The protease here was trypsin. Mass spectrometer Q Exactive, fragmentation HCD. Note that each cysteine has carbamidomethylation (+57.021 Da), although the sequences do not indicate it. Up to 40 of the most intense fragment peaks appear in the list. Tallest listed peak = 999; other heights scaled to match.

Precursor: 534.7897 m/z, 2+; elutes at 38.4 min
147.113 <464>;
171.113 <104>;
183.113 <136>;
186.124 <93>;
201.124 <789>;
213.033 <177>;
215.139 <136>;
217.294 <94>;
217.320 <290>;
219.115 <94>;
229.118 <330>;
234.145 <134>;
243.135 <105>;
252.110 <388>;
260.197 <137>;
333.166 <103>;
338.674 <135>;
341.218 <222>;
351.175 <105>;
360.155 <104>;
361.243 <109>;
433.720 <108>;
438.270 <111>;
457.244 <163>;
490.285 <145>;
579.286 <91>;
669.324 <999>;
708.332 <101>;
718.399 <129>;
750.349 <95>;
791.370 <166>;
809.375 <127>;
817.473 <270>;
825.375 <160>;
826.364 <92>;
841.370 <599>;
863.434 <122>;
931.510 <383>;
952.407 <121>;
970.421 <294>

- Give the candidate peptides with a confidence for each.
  {"HNVIDETLK": "near certain"}

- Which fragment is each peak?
  147.11 = y1, 260.20 = y2, 361.24 = y3, 490.29 = y4, 718.40 = y6, 817.47 = y7, 931.51 = y8, 252.11 = b2, 351.18 = b3, 579.29 = b5, 708.33 = b6, 809.38 = b7, 457.24 = y8-18^2+, 333.17 = b3-18, 791.37 = b7-18

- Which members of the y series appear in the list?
  y1, y2, y3, y4, y6, y7 and y8.

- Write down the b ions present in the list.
  b2, b3, b5, b6 and b7.

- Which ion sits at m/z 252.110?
  m/z 252.110 is due to b2, that is, the first 2 residues (HN), charge 1+.